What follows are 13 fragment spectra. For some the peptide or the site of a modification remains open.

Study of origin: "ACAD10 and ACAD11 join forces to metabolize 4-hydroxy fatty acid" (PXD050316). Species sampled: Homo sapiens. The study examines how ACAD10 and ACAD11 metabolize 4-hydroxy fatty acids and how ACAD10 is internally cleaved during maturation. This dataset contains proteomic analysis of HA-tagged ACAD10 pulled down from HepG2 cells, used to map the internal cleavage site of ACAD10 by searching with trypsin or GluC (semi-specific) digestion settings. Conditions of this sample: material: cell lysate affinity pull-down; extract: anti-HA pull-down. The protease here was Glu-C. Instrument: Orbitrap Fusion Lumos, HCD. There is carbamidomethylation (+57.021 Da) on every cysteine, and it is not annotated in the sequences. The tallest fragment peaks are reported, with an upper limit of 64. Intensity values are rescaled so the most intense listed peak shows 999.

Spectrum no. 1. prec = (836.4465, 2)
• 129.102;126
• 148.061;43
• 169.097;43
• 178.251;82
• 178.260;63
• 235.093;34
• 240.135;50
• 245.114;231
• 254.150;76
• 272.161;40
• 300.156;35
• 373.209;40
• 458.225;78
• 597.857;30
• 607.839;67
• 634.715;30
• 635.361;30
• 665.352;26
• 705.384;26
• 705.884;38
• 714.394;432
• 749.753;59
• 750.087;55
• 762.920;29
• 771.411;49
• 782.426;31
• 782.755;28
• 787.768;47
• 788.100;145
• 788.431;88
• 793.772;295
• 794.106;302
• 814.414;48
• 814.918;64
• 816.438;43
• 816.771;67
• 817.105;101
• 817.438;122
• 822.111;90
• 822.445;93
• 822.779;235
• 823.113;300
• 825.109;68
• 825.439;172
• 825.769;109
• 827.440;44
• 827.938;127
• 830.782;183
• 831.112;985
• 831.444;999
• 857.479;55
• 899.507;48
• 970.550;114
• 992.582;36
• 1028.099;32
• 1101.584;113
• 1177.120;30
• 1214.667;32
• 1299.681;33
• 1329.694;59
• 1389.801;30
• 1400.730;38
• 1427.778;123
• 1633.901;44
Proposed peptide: ASLADIMAKRNQKPE
How sure: near certain
What each peak is: 148.061 y1; 245.114 y2; 373.209 y3; 771.411 y6; 899.507 y7; 970.550 y8; 1101.584 y9; 1214.667 y10; 607.839 y10 2+; 1329.694 y11; 665.352 y11 2+; 1400.730 y12; 272.161 b3; 458.225 b5; 1299.681 b12; 1427.778 b13; 714.394 b13 2+; 762.920 b14 2+; 254.150 b3-H2O; 705.384 b13-H2O 2+; 705.884 b13-NH3 2+; 827.440 precursor-H2O 2+; 827.938 precursor-NH3 2+; 300.156 internal LAD

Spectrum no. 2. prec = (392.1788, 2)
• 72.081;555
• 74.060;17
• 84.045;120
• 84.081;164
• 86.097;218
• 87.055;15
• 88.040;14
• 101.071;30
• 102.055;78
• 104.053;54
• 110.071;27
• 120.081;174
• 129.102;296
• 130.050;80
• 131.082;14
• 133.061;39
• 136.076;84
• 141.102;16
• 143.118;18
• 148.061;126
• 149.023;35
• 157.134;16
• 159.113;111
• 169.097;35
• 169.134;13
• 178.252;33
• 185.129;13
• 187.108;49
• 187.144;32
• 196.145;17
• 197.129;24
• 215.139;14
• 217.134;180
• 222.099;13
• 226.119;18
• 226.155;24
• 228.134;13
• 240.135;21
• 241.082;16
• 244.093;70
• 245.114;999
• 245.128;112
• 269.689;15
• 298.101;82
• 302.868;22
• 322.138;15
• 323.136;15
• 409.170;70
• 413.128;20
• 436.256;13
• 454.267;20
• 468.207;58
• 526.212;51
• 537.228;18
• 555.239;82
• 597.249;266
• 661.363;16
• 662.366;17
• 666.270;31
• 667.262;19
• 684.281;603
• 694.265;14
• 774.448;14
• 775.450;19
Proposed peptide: VSALDQE plus a sodium ion in place of a proton (+21.982 Da), site not determined
How sure: very likely
What each peak is: 148.061 y1; 413.128 y3; 526.212 y4; 597.249 y5; 684.281 y6; 187.108 b2; 130.050 y1-H2O; 666.270 y6-H2O; 667.262 y6-NH3; 169.097 b2-H2O; 240.135 b3-H2O; 159.113 a2; 322.138 internal ALD[Cation:Na]; 409.170 internal SALD[Cation:Na]; 72.081 immonium V; 84.045 immonium E-H2O; 86.097 immonium L/I; 101.071 immonium Q; 102.055 immonium E

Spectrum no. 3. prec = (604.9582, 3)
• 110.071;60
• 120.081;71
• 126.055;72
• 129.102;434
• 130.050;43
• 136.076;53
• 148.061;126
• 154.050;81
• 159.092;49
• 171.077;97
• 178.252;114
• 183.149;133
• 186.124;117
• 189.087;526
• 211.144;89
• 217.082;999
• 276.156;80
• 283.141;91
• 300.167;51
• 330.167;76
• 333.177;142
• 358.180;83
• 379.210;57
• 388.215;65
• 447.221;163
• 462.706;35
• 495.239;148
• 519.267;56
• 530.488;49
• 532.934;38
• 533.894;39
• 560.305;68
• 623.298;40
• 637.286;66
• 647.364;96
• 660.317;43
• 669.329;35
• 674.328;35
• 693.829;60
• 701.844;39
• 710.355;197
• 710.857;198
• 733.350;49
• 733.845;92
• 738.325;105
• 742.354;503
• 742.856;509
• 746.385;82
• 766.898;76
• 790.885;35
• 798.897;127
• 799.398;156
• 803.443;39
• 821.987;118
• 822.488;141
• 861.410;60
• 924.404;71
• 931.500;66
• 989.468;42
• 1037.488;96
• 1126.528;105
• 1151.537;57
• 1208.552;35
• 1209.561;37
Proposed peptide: SELPIM[Oxidation]HQDWLNGKE
How sure: near certain
What each peak is: 148.061 y1; 276.156 y2; 333.177 y3; 447.221 y4; 560.305 y5; 746.385 y6; 861.410 y7; 989.468 y8; 495.239 y8 2+; 1126.528 y9; 637.286 y10 2+; 693.829 y11 2+; 742.354 y12 2+; 798.897 y13 2+; 532.934 y13 3+; 217.082 b2; 330.167 b3; 130.050 y1-H2O; 1209.561 y10-CH4SO; 710.355 y12-CH4SO 2+; 733.350 y12-H2O 2+; 733.845 y12-NH3 2+; 766.898 y13-CH4SO 2+; 669.329 b6-H2O; 189.087 a2; 183.149 internal LP-CO; 186.124 internal GK; 211.144 internal LP; 300.167 internal NGK; 358.180 internal PIM[Oxidation]; 623.298 internal PIM[Oxidation]HQ; 738.325 internal PIM[Oxidation]HQD; 110.071 immonium H; 159.092 immonium W; 710.857 y12-CH4SO 2+ isotope; 742.856 y12 2+ isotope; 799.398 y13 2+ isotope

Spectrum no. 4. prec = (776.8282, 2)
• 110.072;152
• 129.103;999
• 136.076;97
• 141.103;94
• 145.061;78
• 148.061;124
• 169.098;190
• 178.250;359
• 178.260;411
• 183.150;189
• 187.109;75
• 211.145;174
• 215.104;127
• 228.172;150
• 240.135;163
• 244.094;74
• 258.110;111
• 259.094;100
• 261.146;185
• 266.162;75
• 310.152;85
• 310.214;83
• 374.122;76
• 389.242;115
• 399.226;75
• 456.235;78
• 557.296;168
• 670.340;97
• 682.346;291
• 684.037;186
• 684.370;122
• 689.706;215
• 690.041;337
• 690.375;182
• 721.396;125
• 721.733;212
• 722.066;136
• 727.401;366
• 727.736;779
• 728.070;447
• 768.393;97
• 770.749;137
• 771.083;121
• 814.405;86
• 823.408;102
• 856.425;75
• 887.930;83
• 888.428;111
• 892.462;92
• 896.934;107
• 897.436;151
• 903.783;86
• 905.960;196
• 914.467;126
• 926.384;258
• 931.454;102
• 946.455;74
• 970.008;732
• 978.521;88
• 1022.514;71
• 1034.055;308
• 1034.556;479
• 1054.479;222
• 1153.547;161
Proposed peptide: VDVKDPNYDDDQE with an M+1 precursor
How sure: very likely
What each peak is: 148.061 y1; 215.104 b2; 557.296 b5; 768.393 b7; 931.454 b8; 258.110 y2-H2O; 259.094 y2-NH3; 374.122 y3-NH3; 187.109 a2; 136.076 immonium Y

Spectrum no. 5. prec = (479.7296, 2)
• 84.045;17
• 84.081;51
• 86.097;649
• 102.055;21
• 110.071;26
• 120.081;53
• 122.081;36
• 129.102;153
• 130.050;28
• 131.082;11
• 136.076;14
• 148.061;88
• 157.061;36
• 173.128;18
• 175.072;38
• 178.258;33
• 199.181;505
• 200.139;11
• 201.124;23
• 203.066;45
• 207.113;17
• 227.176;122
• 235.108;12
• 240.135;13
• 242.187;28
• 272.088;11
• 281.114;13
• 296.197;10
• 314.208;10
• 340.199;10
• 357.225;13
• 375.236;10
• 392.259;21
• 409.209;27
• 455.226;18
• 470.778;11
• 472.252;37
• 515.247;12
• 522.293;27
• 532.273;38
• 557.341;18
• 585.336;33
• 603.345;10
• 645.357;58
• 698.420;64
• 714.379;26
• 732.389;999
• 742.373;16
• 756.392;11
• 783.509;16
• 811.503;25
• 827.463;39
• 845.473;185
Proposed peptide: SDSFLKFD
How sure: toss-up
What each peak is: 281.114 y2; 409.209 y3; 522.293 y4; 756.392 y6; 203.066 b2; 272.088 b3-H2O; 175.072 a2; 84.081 immonium K-NH3; 86.097 immonium L/I; 120.081 immonium F

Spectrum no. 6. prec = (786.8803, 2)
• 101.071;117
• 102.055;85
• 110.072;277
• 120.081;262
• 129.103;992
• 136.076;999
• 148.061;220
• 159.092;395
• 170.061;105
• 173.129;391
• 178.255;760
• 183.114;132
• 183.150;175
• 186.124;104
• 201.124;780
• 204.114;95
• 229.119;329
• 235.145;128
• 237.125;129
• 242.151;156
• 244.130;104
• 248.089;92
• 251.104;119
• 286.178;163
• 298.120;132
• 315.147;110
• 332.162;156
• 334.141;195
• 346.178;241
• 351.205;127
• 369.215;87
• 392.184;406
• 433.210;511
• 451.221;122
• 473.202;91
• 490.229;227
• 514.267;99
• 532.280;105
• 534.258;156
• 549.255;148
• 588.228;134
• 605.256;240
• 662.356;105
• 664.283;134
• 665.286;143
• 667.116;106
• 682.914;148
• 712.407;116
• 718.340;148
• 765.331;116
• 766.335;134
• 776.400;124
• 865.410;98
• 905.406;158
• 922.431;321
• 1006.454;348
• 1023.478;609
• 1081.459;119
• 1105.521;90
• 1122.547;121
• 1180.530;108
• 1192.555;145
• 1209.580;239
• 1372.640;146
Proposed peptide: VTYSVTGFLDKNND
How sure: near certain
What each peak is: 248.089 y2; 490.229 y4; 605.256 y5; 718.340 y6; 865.410 y7; 433.210 y7 2+; 922.431 y8; 1023.478 y9; 1122.547 y10; 1209.580 y11; 1372.640 y12; 201.124 b2; 451.221 b4; 473.202 y4-NH3; 588.228 y5-NH3; 905.406 y8-NH3; 1006.454 y9-NH3; 1105.521 y10-NH3; 1192.555 y11-NH3; 183.114 b2-H2O; 346.178 b3-H2O; 532.280 b5-H2O; 173.129 a2; 229.119 internal LD; 244.130 internal DK; 251.104 internal YS; 120.081 immonium F; 136.076 immonium Y

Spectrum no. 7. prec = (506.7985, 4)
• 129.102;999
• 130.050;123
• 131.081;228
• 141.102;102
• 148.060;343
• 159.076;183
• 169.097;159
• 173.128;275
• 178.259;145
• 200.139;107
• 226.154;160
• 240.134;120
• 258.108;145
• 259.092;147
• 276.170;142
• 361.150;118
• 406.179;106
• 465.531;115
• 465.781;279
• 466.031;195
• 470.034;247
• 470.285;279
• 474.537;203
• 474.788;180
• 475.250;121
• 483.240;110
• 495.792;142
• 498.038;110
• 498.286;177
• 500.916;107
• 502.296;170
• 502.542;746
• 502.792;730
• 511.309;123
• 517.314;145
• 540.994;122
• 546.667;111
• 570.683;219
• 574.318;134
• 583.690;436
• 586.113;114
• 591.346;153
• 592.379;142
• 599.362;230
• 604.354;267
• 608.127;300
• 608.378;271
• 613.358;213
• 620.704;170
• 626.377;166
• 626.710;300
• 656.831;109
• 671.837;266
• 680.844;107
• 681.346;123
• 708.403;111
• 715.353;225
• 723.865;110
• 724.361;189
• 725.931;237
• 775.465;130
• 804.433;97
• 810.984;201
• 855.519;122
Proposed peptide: SLARAGKVRGQTPKVAKQE
How sure: very likely
What each peak is: 148.060 y1; 475.250 y4; 574.318 y5; 613.358 b12 2+; 725.931 b14 2+; 775.465 b15 2+; 517.314 b15 3+; 810.984 b16 2+; 540.994 b16 3+; 583.690 b17 3+; 626.377 b18 3+; 130.050 y1-H2O; 258.108 y2-H2O; 259.092 y2-NH3; 604.354 b12-H2O 2+; 173.128 a2; 502.296 precursor-H2O 4+; 502.542 precursor-NH3 4+; 502.792 precursor-NH3 4+ isotope; 626.710 b18 3+ isotope

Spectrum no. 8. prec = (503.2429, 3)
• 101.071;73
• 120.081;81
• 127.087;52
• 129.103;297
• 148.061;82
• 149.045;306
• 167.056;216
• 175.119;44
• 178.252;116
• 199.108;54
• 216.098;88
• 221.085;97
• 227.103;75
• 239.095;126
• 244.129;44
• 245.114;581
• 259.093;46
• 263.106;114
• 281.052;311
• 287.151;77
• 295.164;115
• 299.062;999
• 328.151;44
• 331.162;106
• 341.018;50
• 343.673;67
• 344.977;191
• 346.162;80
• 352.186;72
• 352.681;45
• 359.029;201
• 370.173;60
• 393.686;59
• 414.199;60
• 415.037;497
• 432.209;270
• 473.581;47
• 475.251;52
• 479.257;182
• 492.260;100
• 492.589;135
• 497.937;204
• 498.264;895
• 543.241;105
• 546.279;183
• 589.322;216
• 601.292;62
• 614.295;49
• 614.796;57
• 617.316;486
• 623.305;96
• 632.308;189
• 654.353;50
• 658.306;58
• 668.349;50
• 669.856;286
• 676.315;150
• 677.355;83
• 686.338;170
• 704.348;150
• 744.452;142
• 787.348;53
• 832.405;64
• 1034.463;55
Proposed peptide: FRQGGASQSDKTPE
How sure: near certain
What each peak is: 148.061 y1; 245.114 y2; 346.162 y3; 676.315 y6; 546.279 b5; 617.316 b6; 704.348 b7; 352.681 b7 2+; 832.405 b8; 1034.463 b10; 632.308 b12 2+; 227.103 y2-H2O; 328.151 y3-H2O; 658.306 y6-H2O; 787.348 y7-NH3; 393.686 y7-H2O 2+; 287.151 b2-NH3; 686.338 b7-H2O; 343.673 b7-H2O 2+; 623.305 b12-H2O 2+; 589.322 a6; 216.098 internal GAS; 331.162 internal SDK; 432.209 internal SDKT; 101.071 immonium Q; 120.081 immonium F

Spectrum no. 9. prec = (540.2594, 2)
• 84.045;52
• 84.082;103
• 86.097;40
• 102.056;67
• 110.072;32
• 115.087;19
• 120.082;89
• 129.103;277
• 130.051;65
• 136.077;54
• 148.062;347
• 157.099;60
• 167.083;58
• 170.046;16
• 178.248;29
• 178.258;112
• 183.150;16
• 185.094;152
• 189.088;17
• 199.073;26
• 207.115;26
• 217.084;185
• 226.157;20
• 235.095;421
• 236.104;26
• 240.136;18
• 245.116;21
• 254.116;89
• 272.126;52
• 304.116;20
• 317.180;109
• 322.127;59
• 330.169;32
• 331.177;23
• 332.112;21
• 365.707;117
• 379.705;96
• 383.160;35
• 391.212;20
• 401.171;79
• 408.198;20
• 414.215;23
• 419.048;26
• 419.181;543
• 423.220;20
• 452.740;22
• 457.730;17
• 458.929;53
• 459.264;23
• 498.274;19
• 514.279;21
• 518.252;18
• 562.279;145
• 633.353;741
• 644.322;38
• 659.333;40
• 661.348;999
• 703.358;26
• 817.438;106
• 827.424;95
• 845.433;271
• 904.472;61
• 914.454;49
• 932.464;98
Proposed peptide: FSRGNVPSSE
How sure: near certain
What each peak is: 148.062 y1; 235.095 y2; 322.127 y3; 419.181 y4; 518.252 y5; 391.212 b3; 562.279 b5; 661.348 b6; 331.177 b6 2+; 379.705 b7 2+; 845.433 b8; 423.220 b8 2+; 932.464 b9; 130.051 y1-H2O; 217.084 y2-H2O; 304.116 y3-H2O; 401.171 y4-H2O; 644.322 b6-NH3; 827.424 b8-H2O; 414.215 b8-H2O 2+; 914.454 b9-H2O; 457.730 b9-H2O 2+; 207.115 a2; 633.353 a6; 817.438 a8; 904.472 a9; 157.099 internal PS-CO; 167.083 internal PS-H2O; 185.094 internal PS; 254.116 internal PSS-H2O; 272.126 internal PSS; 84.045 immonium E-H2O; 102.056 immonium E; 120.082 immonium F

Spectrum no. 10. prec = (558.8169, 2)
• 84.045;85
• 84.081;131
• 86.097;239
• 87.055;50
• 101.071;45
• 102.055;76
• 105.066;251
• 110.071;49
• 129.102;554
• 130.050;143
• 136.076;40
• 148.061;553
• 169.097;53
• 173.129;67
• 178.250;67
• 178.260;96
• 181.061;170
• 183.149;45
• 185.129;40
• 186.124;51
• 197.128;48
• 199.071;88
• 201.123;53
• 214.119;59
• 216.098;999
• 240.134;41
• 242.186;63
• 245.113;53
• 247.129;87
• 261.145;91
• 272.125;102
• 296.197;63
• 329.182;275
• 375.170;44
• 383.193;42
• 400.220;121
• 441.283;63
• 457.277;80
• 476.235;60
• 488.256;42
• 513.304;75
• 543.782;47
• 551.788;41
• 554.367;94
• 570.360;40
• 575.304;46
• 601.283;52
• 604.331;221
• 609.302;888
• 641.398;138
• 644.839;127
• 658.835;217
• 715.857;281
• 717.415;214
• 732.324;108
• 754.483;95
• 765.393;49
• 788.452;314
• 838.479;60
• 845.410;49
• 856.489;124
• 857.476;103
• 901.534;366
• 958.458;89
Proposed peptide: SQLALKQSLE
How sure: near certain
What each peak is: 148.061 y1; 261.145 y2; 476.235 y4; 604.331 y5; 717.415 y6; 788.452 y7; 901.534 y8; 216.098 b2; 329.182 b3; 400.220 b4; 513.304 b5; 641.398 b6; 856.489 b8; 130.050 y1-H2O; 199.071 b2-NH3; 383.193 b4-NH3; 838.479 b8-H2O; 173.129 internal SL-CO; 185.129 internal LA; 201.123 internal SL; 242.186 internal LK; 441.283 internal ALKQ; 457.277 internal LKQS; 84.045 immonium E-H2O; 84.081 immonium K-NH3; 86.097 immonium L/I; 101.071 immonium Q; 102.055 immonium E

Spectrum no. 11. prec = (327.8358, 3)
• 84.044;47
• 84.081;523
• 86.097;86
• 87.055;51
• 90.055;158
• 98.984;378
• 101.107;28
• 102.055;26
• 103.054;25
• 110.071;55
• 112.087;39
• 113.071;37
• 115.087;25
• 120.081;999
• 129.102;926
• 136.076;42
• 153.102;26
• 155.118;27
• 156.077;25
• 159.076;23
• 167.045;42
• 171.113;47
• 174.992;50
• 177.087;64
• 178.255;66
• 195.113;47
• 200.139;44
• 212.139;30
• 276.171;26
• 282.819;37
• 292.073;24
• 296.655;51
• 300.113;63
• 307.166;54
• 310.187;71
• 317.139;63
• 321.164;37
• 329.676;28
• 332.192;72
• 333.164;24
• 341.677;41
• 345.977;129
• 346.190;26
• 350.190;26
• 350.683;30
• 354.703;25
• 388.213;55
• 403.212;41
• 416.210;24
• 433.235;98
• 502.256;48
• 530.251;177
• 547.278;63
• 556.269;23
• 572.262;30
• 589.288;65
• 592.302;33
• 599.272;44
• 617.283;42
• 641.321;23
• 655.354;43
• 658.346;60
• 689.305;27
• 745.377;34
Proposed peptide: FKCRVNSA
How sure: very likely
What each peak is: 90.055 y1; 177.087 y2; 276.171 b2; 592.302 b4; 296.655 b4 2+; 346.190 b5 2+; 403.212 b6 2+; 159.076 y2-H2O; 689.305 y6-NH3; 416.210 internal CRV; 530.251 internal CRVN; 84.081 immonium K-NH3; 87.055 immonium N; 101.107 immonium K; 112.087 immonium R-NH3; 120.081 immonium F

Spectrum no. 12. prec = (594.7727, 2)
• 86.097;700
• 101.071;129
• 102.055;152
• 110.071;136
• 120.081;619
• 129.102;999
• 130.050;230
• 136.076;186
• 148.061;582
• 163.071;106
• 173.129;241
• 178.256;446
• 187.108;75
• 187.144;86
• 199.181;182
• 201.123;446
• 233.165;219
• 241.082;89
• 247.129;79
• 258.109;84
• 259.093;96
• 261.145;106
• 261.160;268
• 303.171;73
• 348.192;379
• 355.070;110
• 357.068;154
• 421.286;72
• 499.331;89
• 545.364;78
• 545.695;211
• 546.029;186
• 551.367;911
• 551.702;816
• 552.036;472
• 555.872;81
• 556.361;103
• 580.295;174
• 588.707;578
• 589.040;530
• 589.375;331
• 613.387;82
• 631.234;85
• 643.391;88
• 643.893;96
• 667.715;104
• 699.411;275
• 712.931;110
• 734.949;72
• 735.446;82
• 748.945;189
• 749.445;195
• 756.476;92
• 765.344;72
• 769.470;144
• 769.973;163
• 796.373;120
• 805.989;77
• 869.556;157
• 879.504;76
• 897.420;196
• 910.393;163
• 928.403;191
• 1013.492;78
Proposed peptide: SGFTTDPVTIE with a sodium ion in place of a proton (+21.982 Da); the site is not settled
How sure: likely
What each peak is: 148.061 y1; 261.145 y2; 796.373 y7; 897.420 y8; 631.234 b6; 928.403 b9; 130.050 y1-H2O; 910.393 b9-H2O; 86.097 immonium L/I; 102.055 immonium E; 120.081 immonium F

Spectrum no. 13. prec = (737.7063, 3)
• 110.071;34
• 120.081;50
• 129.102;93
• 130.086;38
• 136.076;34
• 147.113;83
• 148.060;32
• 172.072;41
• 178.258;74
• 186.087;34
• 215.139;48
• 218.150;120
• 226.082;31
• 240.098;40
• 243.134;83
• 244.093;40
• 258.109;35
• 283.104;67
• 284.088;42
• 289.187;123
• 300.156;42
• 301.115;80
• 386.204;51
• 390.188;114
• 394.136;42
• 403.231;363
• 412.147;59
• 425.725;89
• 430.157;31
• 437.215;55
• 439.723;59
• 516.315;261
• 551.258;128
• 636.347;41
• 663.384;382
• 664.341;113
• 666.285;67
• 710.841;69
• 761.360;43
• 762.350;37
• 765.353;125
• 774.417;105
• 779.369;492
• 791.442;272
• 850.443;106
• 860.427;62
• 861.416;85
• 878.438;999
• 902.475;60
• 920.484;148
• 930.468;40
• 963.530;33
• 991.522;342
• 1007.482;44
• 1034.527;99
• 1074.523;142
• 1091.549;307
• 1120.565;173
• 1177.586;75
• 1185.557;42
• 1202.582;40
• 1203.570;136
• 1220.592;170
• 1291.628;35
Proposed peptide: LGEHNIDVLEGNEQFINAAK
How sure: very likely
What each peak is: 147.113 y1; 218.150 y2; 289.187 y3; 403.231 y4; 516.315 y5; 663.384 y6; 791.442 y7; 920.484 y8; 1034.527 y9; 1091.549 y10; 1220.592 y11; 300.156 b3; 437.215 b4; 551.258 b5; 664.341 b6; 779.369 b7; 390.188 b7 2+; 878.438 b8; 439.723 b8 2+; 991.522 b9; 1120.565 b10; 1177.586 b11; 1291.628 b12; 710.841 b13 2+; 129.102 y1-H2O; 130.086 y1-NH3; 386.204 y4-NH3; 774.417 y7-NH3; 902.475 y8-H2O; 1074.523 y10-NH3; 1202.582 y11-H2O; 1203.570 y11-NH3; 761.360 b7-H2O; 762.350 b7-NH3; 860.427 b8-H2O; 861.416 b8-NH3; 636.347 a6; 850.443 a8; 963.530 a9; 172.072 internal GN; 186.087 internal NA; 215.139 internal LE-CO; 226.082 internal NE-H2O; 240.098 internal EQ-H2O; 243.134 internal LE; 244.093 internal NE; 258.109 internal EQ; 283.104 internal EGN-H2O; 301.115 internal EGN; 430.157 internal EGNE; 110.071 immonium H; 120.081 immonium F